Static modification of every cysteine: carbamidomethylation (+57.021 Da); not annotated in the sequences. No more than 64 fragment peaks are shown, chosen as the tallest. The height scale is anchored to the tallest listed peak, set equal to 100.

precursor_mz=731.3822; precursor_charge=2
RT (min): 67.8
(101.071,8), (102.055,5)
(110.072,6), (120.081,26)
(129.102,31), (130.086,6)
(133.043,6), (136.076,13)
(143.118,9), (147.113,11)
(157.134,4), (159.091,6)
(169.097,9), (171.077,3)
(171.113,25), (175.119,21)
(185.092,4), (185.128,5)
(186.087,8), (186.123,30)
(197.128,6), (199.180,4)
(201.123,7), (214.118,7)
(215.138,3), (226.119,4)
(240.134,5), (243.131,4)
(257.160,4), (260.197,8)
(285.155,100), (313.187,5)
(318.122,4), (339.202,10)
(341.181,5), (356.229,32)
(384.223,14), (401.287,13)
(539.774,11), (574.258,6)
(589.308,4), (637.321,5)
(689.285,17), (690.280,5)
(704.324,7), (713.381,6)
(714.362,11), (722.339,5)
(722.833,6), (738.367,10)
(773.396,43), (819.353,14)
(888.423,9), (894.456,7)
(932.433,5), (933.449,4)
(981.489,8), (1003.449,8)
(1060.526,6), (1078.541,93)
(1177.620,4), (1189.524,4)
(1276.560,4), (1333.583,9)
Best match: VANVPSGVTFDDIK (confidence 99%)
PTMs: none
Precursor mass error: -0.9 ppm
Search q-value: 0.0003
Measured neutral mass: 1460.750 Da
Residues whose order the peaks leave open: V1-A2, G7-V8, F10-D12
Explained peaks: y(1)+ 147.113 | y(2)+ 260.197 | y(5)+ 637.321 | y(6)+ 738.367 | y(8)+ 894.456 | y(9)+ 981.489 | y(10)+ 1078.541 | y(10)++ 539.774 | y(11)+ 1177.620 | y(11)++ 589.308 | b(2)+ 171.113 | b(3)+ 285.155 | b(4)+ 384.223 | y(1)-H2O+ 129.102 | y(1)-NH3+ 130.086 | y(10)-H2O+ 1060.526 | a(2)+ 143.118 | a(3)+ 257.160 | a(4)+ 356.229 | int(PS) 185.092 | int(AN) 186.087 | int(NV-CO) 186.123 | int(VP) 197.128 | int(VT) 201.123 | int(NV) 214.118 | int(VPSG) 341.181 | imm(F) 120.081

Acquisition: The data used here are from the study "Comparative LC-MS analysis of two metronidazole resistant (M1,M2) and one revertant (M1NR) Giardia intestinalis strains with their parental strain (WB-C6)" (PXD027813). The sample under study is from Giardia lamblia ATCC 50803. Conditions of this sample: material: trophozoite cells; medium: TYI-S-33; strain: WB-C6; genotype: parental, metronidazole sensitive. Digestion protease: trypsin. Precursors were fragmented using HCD; instrument: Q Exactive Plus.